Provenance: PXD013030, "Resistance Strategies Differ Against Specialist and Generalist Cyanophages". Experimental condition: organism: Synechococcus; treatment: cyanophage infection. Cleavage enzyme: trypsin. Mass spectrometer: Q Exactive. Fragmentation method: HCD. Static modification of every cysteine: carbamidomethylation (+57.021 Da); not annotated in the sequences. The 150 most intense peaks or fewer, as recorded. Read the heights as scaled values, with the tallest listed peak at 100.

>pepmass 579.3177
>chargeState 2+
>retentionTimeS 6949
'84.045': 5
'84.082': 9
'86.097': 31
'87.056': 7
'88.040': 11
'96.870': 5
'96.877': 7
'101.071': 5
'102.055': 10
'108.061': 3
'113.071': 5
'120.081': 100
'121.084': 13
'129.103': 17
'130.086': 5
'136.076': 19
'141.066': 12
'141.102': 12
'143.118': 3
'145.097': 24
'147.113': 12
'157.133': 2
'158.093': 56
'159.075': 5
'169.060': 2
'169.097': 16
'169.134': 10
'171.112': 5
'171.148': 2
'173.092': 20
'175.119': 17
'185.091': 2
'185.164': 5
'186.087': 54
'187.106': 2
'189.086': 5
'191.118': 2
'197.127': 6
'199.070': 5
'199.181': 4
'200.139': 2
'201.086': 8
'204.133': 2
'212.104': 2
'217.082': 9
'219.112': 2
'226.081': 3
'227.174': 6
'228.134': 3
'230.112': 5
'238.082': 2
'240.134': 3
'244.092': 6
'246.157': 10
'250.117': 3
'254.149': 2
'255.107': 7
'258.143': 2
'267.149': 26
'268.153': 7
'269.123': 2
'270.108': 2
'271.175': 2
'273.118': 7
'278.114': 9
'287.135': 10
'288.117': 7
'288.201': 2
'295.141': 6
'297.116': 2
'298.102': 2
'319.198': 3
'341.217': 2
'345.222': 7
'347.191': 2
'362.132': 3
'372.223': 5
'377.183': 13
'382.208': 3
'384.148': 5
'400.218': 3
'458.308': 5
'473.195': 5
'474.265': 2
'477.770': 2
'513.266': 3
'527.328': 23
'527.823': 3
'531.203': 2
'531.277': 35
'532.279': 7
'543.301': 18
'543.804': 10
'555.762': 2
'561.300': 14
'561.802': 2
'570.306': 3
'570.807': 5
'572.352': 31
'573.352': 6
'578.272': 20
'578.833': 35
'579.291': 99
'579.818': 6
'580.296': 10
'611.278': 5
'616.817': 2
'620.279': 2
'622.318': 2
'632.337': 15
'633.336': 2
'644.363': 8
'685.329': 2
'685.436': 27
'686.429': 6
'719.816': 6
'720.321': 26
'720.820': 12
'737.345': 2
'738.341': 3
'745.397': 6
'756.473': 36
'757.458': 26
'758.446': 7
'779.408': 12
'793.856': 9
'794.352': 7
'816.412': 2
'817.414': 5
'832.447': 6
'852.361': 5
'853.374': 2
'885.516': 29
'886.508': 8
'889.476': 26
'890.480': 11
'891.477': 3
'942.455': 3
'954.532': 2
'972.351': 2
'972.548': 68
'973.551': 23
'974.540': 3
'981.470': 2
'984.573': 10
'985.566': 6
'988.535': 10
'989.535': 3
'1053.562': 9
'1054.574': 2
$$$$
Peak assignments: imm E-H2O = 84.045, imm L/I = 86.097, a1 = 87.056, imm E = 102.055, a2 = 158.093, b2-NH3 = 169.060, y1 = 175.119, b2 = 186.087, y2 = 246.157, b3-H2O = 255.107, internal ASE-H2O = 270.108, b3 = 273.118, internal ASE = 288.117, internal INL = 341.217, y3 = 345.222, b4-H2O = 384.148, y4 = 458.308, b5 = 473.195, y9-H2O(2+) = 477.770, precursor-NH3(2+) = 570.807, y5 = 572.352, y5 iso1 = 573.352, y6 = 685.436, y7 = 756.473, y8 = 885.516, y9-H2O = 954.532, y9 = 972.548, y9 iso1 = 973.551
Match: NASEAINLVAR
Assignment confidence: 99%
Calculated mass: 1156.6200 Da
Error: +0.7 ppm
Cleavages seen: 9 of 10
Order not fixed by the main ion series: N1-A2